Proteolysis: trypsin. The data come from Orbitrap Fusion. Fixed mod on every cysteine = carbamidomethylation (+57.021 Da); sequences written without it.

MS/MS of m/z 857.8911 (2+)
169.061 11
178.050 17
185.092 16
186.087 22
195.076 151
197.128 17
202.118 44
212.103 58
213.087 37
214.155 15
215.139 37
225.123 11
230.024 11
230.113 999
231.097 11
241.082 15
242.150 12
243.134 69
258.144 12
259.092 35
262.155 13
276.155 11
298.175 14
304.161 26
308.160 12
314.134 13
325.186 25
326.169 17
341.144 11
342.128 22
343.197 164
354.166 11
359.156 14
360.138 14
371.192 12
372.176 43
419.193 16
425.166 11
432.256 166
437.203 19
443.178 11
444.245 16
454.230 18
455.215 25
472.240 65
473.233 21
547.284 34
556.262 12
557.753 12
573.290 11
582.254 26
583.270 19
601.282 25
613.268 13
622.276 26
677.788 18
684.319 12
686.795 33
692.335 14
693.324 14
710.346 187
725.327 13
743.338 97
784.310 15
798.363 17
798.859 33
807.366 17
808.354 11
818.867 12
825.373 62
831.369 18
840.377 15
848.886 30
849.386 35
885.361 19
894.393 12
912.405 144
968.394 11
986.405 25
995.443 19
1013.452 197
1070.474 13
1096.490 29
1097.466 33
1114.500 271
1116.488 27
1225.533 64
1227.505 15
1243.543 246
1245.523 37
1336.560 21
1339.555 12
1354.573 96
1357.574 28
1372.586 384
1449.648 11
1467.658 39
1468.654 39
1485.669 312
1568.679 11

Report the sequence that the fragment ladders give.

The precursor is at m/z 857.8911, its charge is 2+, and its neutral mass is 1713.768 Da.

With water plus a proton (19.018) as the starting point, the y ladder from the C-terminus reads:
y2 276.155: +257.137 = tentatively E + K, or R + T, order unknown
y3 432.256: +156.101 = R
y4 547.284: +115.028 = D
y5 710.346: +163.062 = Y
y6 825.373: +115.027 = D
y7 912.405: +87.032 = S
y8 1013.452: +101.047 = T
y9 1114.500: +101.048 = T
y10 1243.543: +129.043 = E
y11 1372.586: +129.043 = E
y12 1485.669: +113.083 = L/I
Gap from the last y ion to MH+: 229.11 = tentatively Q + T, order unknown

Reading the b ions from the N-terminus, with a proton (1.007) as the start:
b2 230.113: +229.106 = tentatively Q + T, order unknown
b3 343.197: +113.084 = L/I
b4 472.240: +129.043 = E
b5 601.282: +129.042 = E
b(n) 1568.679: +967.397 = residues left unassigned
Gap between the last b ion and the whole peptide (MH+, less water): 128.09 = K

From b 1568.679, y 276.155 and the neutral mass: 129.05 = E

Together the steps give (229.106 Da)LEETTSDYDREK, with each open stretch written as its mass. Leu and Ile weigh the same, so both are written L.

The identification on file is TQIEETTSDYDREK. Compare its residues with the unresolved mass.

TQ weighs 229.106, for the gap of 229.106.
The peptide's calculated mass is 1713.769 Da.

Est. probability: 0.99
Ions assigned: [(276.155, "y2+"), (432.256, "y3+"), (547.284, "y4+"), (710.346, "y5+"), (825.373, "y6+"), (912.405, "y7+"), (1013.452, "y8+"), (1114.500, "y9+"), (557.753, "y9++"), (1243.543, "y10+"), (622.276, "y10++"), (1372.586, "y11+"), (686.795, "y11++"), (1485.669, "y12+"), (743.338, "y12++"), (807.366, "y13++"), (230.113, "b2+"), (343.197, "b3+"), (472.240, "b4+"), (601.282, "b5+"), (1568.679, "b13+"), (258.144, "y2-H2O+"), (692.335, "y5-H2O+"), (693.324, "y5-NH3+"), (808.354, "y6-NH3+"), (894.393, "y7-H2O+"), (995.443, "y8-H2O+"), (1096.490, "y9-H2O+"), (1097.466, "y9-NH3+"), (1225.533, "y10-H2O+"), (613.268, "y10-H2O++"), (1354.573, "y11-H2O+"), (677.788, "y11-H2O++"), (1467.658, "y12-H2O+"), (1468.654, "y12-NH3+"), (798.363, "y13-H2O++"), (798.859, "y13-NH3++"), (212.103, "b2-H2O+"), (213.087, "b2-NH3+"), (325.186, "b3-H2O+"), (326.169, "b3-NH3+"), (454.230, "b4-H2O+"), (455.215, "b4-NH3+"), (583.270, "b5-H2O+"), (684.319, "b6-H2O+"), (202.118, "a2+"), (444.245, "a4+"), (573.290, "a5+"), (848.886, "precursor-H2O++"), (214.155, "int(QI-CO)"), (215.139, "int(IE-CO)"), (225.123, "int(IE-H2O)"), (231.097, "int(ET)"), (241.082, "int(EE-H2O)"), (242.150, "int(QI)"), (243.134, "int(IE)"), (259.092, "int(EE)"), (342.128, "int(EET-H2O)"), (354.166, "int(IEE-H2O)"), (360.138, "int(EET)"), (371.192, "int(QIE)"), (372.176, "int(IEE)"), (849.386, "precursor-H2O++ isotope")]